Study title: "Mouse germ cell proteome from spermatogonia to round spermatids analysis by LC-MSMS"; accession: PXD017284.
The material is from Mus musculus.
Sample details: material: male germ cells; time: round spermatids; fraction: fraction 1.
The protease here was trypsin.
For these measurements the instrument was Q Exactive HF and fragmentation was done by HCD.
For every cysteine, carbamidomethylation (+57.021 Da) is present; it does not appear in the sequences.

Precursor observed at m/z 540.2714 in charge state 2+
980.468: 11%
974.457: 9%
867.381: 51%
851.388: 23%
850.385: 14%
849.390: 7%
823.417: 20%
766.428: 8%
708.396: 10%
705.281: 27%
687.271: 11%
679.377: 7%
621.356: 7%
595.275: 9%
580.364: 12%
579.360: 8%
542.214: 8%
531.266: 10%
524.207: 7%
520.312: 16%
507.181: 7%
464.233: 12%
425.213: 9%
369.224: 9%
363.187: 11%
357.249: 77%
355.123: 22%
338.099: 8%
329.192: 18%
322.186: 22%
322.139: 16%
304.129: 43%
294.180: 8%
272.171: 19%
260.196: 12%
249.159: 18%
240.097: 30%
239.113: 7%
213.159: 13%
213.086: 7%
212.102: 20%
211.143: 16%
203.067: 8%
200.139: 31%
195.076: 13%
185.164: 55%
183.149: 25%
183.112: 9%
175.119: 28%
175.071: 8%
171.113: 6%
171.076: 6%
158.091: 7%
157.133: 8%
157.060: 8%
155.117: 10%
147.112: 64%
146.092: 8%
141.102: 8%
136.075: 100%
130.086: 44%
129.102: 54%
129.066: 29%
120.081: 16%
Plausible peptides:
  VLGSQMTSEK 0.95
Calculated monoisotopic mass: 1078.5329 Da
Precursor error: -4.3 ppm
Bonds covered: 6 of 9
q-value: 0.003
Precursor neutral mass: 1078.528 Da
Order taken from the database: G3-Q5, S8-E9
Assigned peaks: {"y1-18": 129.102, "y1-17": 130.086, "y1": 147.112, "a2": 185.164, "b2": 213.159, "y3": 363.187, "y4": 464.233, "precursor-18(2+)": 531.266, "y5": 595.275, "y8": 867.381, "y9": 980.468}
Probably co-isolated: QQDSTYPIK (2+, m/z 540.27): y2 260.196, y3 357.249, y4 520.312, y5 621.356, y6 708.396, y7 823.417